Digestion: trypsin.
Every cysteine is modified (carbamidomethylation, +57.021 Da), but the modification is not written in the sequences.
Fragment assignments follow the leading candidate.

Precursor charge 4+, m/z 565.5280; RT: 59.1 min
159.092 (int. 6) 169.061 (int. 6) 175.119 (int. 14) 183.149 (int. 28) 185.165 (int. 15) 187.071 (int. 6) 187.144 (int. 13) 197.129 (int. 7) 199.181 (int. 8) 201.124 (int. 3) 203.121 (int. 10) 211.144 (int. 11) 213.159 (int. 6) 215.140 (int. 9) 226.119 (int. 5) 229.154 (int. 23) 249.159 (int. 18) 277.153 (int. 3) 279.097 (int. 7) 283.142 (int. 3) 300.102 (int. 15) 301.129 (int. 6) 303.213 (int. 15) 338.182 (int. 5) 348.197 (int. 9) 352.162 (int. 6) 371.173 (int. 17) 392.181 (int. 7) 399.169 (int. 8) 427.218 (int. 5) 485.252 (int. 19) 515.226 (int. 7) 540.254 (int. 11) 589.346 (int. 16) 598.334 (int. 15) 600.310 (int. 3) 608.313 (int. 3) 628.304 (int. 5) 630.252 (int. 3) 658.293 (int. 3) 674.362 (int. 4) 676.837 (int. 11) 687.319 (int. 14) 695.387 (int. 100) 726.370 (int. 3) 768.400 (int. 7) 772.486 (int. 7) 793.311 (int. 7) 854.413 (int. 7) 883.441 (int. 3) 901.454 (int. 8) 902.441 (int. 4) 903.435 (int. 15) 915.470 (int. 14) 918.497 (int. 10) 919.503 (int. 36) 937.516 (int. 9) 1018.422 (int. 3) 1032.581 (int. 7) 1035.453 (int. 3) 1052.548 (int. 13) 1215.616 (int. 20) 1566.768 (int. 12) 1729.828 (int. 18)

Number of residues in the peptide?
Residues: 18.

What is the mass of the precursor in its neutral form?
Result 2258.083 Da; calc: (m/z − 1.00728) × 4.

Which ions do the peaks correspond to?
169.061 b2-H2O
175.119 y1
183.149 int PL-CO
185.165 int VL-CO
187.071 b2
211.144 int PL
213.159 int VL
249.159 int LY-CO
277.153 int LY
279.097 int YD
300.102 b3-H2O
301.129 int HY
338.182 y2
348.197 y5++
352.162 int DVH
392.181 int LYD
399.169 b4-H2O
485.252 y3
515.226 int YDVH
598.334 y4
608.313 y9++
676.837 y10++
695.387 y5
726.370 y11++
937.516 y7
1052.548 y8
1215.616 y9
1566.768 y12
1729.828 y13

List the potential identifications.
EGMVLYDVHYN[Deamidated]NKPLFYR
Certainty: 85%
Also possible: EGMVLYDVHYNN[Deamidated]KPLFYR (10%)

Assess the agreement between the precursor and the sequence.
The theoretical m/z is 565.5280, which gives an error of -0.1 ppm.